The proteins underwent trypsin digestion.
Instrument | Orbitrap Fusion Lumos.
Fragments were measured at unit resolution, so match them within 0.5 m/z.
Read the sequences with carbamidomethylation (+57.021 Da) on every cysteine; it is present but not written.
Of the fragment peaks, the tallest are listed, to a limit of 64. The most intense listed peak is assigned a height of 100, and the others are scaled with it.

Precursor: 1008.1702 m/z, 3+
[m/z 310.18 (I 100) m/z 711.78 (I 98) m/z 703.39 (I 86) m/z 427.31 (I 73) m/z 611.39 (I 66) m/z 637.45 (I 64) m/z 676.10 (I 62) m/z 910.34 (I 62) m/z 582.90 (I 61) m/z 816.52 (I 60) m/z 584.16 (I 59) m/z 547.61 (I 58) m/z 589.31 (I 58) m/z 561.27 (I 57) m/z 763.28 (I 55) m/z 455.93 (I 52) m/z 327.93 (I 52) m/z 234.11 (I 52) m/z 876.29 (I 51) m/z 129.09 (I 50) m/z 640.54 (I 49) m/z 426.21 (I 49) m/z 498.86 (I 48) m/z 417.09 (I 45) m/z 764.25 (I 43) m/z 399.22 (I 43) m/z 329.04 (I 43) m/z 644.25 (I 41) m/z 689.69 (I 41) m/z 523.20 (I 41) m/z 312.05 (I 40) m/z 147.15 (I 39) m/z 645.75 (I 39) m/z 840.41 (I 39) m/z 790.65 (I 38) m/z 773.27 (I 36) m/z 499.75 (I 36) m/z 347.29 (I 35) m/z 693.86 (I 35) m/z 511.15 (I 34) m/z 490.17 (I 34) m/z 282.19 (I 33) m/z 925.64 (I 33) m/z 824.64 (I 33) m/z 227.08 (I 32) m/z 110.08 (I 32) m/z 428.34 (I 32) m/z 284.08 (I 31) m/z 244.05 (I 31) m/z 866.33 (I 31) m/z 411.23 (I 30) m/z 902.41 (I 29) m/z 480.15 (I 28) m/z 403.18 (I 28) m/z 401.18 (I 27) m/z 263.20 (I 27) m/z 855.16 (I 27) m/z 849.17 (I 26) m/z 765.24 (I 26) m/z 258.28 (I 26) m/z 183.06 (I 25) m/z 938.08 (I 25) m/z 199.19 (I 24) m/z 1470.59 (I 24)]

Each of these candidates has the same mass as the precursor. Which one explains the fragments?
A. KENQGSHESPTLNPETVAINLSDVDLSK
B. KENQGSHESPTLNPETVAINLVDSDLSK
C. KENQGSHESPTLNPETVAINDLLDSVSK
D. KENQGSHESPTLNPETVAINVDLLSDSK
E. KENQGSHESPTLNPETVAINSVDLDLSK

A
Matched fragment ions of the b and y series: 18 for A, 16 for B, 14 for C, 14 for D and 15 for E.

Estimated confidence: near certain, 99%
Peak assignments:
110.08	H immonium
147.15	y1
234.11	y2
347.29	y3
455.93	b8++
547.61	b10++
561.27	y5
584.16	b16+++
637.45	y12++
644.25	b6
711.78	b13++
763.28	y7
824.64	b15++
849.17	y16-H2O++ or y16-NH3++
876.29	y8
910.34	b8